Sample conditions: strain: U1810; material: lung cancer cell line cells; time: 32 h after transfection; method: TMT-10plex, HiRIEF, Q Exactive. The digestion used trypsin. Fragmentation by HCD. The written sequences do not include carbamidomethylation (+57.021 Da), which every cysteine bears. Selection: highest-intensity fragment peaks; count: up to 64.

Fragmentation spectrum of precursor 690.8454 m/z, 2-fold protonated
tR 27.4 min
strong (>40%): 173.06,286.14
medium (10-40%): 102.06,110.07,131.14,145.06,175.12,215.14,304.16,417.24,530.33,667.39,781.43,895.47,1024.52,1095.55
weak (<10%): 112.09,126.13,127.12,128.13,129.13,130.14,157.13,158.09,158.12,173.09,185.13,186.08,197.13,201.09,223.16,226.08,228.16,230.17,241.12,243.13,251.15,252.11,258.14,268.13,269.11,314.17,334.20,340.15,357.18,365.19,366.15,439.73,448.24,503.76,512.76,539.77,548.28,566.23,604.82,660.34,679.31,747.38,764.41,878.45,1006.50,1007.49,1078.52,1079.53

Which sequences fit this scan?
(+43.01)-ELAENNHILER - 99%

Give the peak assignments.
[(102.06, "Imm-E"), (110.07, "Imm-H"), (112.09, "Imm-R-NH3"), (145.06, "a1+"), (157.13, "int LA-CO"), (158.09, "y1-NH3+"), (173.06, "b1+"), (173.09, "int AE-CO"), (175.12, "y1+"), (185.13, "int LA"), (201.09, "int AE"), (215.14, "int LE-CO"), (223.16, "int HI-CO"), (243.13, "int LE"), (251.15, "int HI"), (252.11, "int NH"), (258.14, "a2+"), (268.13, "b2-H2O+"), (286.14, "b2+"), (304.16, "y2+"), (314.17, "int LAE"), (334.20, "y5++"), (357.18, "b3+"), (365.19, "int NHI"), (366.15, "int NNH"), (417.24, "y3+"), (439.73, "y7-NH3++"), (448.24, "y7++"), (503.76, "y8-H2O++"), (512.76, "y8++"), (530.33, "y4+"), (539.77, "y9-NH3++"), (548.28, "y9++"), (604.82, "y10++"), (667.39, "y5+"), (764.41, "y6-NH3+"), (781.43, "y6+"), (878.45, "y7-NH3+"), (895.47, "y7+"), (1006.50, "y8-H2O+"), (1007.49, "y8-NH3+"), (1024.52, "y8+"), (1078.52, "y9-NH3+"), (1079.53, "y9-NH3+ iso1"), (1095.55, "y9+")]